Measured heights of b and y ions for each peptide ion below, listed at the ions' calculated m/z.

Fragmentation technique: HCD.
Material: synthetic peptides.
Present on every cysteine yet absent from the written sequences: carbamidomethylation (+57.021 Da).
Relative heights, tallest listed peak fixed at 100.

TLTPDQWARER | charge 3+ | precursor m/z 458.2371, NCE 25
175.12,2 <y1>
215.14,18 <b2>
316.19,4 <b3>
423.22,9 <y6 2+>
480.74,5 <y7 2+>
529.26,63 <y8 2+>
579.79,100 <y9 2+>
636.33,6 <y10 2+>

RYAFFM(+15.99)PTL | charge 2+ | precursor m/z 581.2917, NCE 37
132.10,4 <y1>
233.15,18 <y2>
320.17,2 <b2>
330.20,29 <y3>
391.21,7 <b3>
416.69,1 <b6 2+>
538.28,47 <b4>
685.35,100 <b5>
832.38,41 <b6>
1030.48,1 <b8>

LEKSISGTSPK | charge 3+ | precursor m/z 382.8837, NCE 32
147.11,15 <y1>
243.13,11 <b2>
244.17,100 <y2>
288.65,1 <y6 2+>
331.20,34 <y3>
371.23,5 <b3>
432.25,11 <y4>
452.76,9 <y9 2+>
458.26,15 <b4>
489.27,49 <y5>
571.34,2 <b5>
576.30,70 <y6>
689.38,13 <y7>
776.41,43 <y8>

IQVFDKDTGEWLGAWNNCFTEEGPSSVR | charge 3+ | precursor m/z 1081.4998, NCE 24
175.12,26 <y1>
242.15,58 <b2>
274.19,9 <y2>
341.22,20 <b3>
361.22,14 <y3>
488.29,7 <b4>
545.30,34 <y5>
602.33,100 <y6>
634.78,5 <y11 2+>
660.32,20 <b11 2+>
691.80,5 <y12 2+>
716.86,11 <b12 2+>
731.37,42 <y7>
745.37,26 <b13 2+>
748.83,18 <y13 2+>
780.89,19 <b14 2+>
841.86,41 <y14 2+>
846.44,5 <b7>
860.41,34 <y8>
873.93,10 <b15 2+>
877.38,12 <y15 2+>
905.89,27 <y16 2+>
930.95,11 <b16 2+>
961.46,60 <y9>
962.44,39 <y17 2+>
987.97,8 <b17 2+>
1004.50,6 <b9>
1055.48,18 <y18 2+>
1067.99,19 <b18 2+>
1108.53,54 <y10>
1133.55,39 <b10>
1141.52,6 <b19 2+>
1268.56,32 <y11>
1319.63,28 <b11>
1321.09,15 <b22 2+>
1378.11,7 <y24 2+>
1382.60,37 <y12>
1432.71,35 <b12>
1451.64,17 <y25 2+>
1489.73,12 <b13>
1496.64,44 <y13>
1501.17,24 <y26 2+>
1560.77,32 <b14>
1682.72,22 <y14>
1746.85,7 <b15>
1810.78,12 <y16>

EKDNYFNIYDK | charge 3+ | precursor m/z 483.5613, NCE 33
147.11,51 <y1>
187.09,3 <b3 2+>
258.14,9 <b2>
262.14,57 <y2>
269.65,1 <y4 2+>
373.17,3 <b3>
425.20,100 <y3>
487.21,9 <b4>
538.29,38 <y4>
650.28,10 <b5>
652.33,66 <y5>
660.32,3 <y10 2+>
797.35,2 <b6>
799.40,14 <y6>
911.39,3 <b7>

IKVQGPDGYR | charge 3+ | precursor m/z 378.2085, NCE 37
175.12,49 <y1>
242.19,6 <b2>
304.15,9 <y5 2+>
338.18,6 <y2>
341.25,3 <b3>
395.20,100 <y3>
510.23,41 <y4>
607.28,12 <y5>
664.30,22 <y6>
792.36,9 <y7>
891.43,7 <y8>